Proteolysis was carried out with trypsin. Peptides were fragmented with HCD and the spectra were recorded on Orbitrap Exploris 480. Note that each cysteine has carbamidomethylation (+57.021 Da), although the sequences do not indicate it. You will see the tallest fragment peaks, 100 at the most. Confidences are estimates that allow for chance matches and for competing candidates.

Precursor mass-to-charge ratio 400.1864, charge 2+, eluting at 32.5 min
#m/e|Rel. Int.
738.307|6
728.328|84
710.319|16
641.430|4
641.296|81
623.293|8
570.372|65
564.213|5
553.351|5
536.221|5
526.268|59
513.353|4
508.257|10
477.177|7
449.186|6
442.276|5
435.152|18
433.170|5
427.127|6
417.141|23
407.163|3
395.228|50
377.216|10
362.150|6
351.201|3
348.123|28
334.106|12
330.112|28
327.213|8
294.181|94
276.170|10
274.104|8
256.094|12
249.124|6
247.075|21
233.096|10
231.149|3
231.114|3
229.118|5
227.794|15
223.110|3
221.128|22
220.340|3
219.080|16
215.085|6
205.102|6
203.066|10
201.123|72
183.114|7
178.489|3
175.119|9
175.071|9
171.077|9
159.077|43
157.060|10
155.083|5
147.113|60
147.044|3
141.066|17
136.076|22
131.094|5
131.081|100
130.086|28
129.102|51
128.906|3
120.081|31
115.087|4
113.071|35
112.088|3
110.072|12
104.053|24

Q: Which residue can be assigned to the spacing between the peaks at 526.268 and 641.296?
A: A gap of 115.028 fits aspartate (D), residue mass 115.027.

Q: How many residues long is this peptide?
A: Number of residues: 7.

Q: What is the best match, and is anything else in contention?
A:
- ASDMTFK 99%

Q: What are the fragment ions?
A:
* 147.113 = y1 +K
* 294.181 = y2 +F
* 395.228 = y3 +T
* 526.268 = y4 +M
* 641.296 = y5 +D
* 728.328 = y6 +S
* 159.077 = b2 +AS
* 274.104 = b3 +D
* 129.102 = y1-H2O
* 130.086 = y1-NH3
* 276.170 = y2-H2O
* 377.216 = y3-H2O
* 508.257 = y4-H2O
* 710.319 = y6-H2O
* 141.066 = b2-H2O
* 256.094 = b3-H2O
* 131.081 = a2
* 175.071 = internal SD-CO
* 203.066 = internal SD
* 205.102 = internal MT-CO
* 215.085 = internal MT-H2O
* 219.080 = internal DM-CO
* 221.128 = internal TF-CO
* 231.114 = internal TF-H2O
* 233.096 = internal MT
* 247.075 = internal DM
* 249.124 = internal TF
* 330.112 = internal DMT-H2O
* 334.106 = internal SDM
* 348.123 = internal DMT
* 435.152 = internal SDMT
* 104.053 = imm M
* 120.081 = imm F

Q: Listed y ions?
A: y1, y2, y3, y4, y5 and y6.

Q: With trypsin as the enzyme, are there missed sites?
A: No missed sites.